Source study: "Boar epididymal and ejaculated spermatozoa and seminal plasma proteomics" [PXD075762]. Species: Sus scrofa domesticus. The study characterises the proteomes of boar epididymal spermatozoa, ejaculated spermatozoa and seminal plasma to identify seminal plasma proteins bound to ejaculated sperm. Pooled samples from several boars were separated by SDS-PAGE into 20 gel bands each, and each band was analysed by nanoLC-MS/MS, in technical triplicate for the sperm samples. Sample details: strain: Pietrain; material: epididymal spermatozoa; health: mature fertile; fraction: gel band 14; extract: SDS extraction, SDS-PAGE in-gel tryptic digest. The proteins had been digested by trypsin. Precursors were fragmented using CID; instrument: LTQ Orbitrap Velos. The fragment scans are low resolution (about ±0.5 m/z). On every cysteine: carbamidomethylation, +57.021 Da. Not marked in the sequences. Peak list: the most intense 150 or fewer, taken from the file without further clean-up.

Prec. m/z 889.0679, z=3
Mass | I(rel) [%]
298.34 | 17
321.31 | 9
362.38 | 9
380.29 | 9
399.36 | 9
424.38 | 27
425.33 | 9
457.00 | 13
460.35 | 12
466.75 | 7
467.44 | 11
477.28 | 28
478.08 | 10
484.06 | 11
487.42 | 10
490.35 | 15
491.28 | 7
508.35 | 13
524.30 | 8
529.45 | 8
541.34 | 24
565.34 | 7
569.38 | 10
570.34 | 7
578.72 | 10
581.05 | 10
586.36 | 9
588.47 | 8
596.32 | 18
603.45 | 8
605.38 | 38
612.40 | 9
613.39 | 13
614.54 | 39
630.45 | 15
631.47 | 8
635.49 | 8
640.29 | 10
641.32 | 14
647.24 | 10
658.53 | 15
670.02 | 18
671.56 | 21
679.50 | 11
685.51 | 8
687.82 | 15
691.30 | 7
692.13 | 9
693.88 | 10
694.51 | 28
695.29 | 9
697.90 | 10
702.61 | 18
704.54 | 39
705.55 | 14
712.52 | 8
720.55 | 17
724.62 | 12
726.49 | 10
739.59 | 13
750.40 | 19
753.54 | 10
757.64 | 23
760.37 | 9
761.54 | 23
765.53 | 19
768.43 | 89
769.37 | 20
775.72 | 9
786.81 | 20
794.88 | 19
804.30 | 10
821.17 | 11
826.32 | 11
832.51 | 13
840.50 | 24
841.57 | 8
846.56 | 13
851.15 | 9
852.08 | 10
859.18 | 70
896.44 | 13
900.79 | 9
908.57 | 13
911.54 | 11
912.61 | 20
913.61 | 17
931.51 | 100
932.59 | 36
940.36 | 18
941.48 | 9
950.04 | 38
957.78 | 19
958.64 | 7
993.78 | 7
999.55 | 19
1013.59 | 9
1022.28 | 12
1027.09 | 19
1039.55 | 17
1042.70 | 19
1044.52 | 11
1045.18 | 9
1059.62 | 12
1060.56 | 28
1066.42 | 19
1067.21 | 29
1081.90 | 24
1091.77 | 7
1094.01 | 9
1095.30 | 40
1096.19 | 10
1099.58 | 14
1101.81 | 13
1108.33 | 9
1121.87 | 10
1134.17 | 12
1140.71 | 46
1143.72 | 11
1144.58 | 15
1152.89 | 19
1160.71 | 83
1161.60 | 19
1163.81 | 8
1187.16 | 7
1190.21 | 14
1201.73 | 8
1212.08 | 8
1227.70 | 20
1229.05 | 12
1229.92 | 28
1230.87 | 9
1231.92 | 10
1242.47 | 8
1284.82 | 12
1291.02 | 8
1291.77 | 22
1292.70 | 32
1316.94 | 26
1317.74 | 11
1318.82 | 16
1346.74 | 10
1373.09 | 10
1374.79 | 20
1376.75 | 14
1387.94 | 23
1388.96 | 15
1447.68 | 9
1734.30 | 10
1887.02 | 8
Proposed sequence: FHLSEPEASTQFMTQYYQDSQK
Estimated confidence: secure
Modified residues: none
Theoretical neutral mass: 2664.1802 Da
Precursor error: +0.6 ppm
Backbone bonds with an ion: 12 of 21
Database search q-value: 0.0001
Order not fixed by the main ion series: F1-E7, S9-T10, S20-K22
Fragment ions: y3 at 362.38 | y4 at 477.28 | y5 at 605.38 | y6 at 768.43 | y7 at 931.51 | y8 at 1059.62 | y9 at 1160.71 | y10 at 1291.77 | b7 at 840.50 | b8 at 911.54 | b10 at 1099.58 | b11 at 1227.70 | b11^2 at 614.54 | b12 at 1374.79 | b12^2 at 687.82 | b13^2 at 753.54 | b18^2 at 1095.30 | y6-H2O at 750.40 | b3-H2O at 380.29 | b5-H2O at 596.32 | b15-H2O^2 at 859.18 | b20-H2O^2 at 1187.16 | a5 at 586.36 | y6 iso1 at 769.37 | b7 iso1 at 841.57 | y7 iso1 at 932.59 | y9 iso1 at 1161.60